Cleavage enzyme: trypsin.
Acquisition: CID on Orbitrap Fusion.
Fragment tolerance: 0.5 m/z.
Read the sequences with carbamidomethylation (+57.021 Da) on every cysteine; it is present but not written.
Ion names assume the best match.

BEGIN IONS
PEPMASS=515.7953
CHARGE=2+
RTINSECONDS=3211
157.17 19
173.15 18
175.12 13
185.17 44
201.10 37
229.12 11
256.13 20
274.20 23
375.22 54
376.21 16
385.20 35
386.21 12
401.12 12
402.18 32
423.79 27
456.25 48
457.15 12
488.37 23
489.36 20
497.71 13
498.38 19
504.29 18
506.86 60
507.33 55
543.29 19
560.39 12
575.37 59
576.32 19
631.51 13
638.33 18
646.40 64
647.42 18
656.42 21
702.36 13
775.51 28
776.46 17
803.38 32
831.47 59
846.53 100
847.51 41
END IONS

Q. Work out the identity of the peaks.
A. y1 at 175.12, y2 at 274.20, y3 at 375.22, y4 at 488.37, y5 at 575.37, y6 at 646.40, y7 at 775.51, y8 at 846.53, y8++ at 423.79, b2 at 185.17, b3 at 256.13, b4 at 385.20, b5 at 456.25, b6 at 543.29, b7 at 656.42, b7-H2O at 638.33, a2 or y1-H2O at 157.17, parent-H2O++ at 506.86, y3 13C at 376.21, b4 13C at 386.21, b5 13C at 457.15, y5 13C at 576.32, y6 13C at 647.42, y7 13C at 776.46, y8 13C at 847.51

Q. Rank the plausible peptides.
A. ALAEASITVR
Confidence: secure, 99%
Competing matches: none

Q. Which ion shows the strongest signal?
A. The ion at m/z 846.53 is y8, corresponding to the last 8 residues (AEASITVR), charge 1+.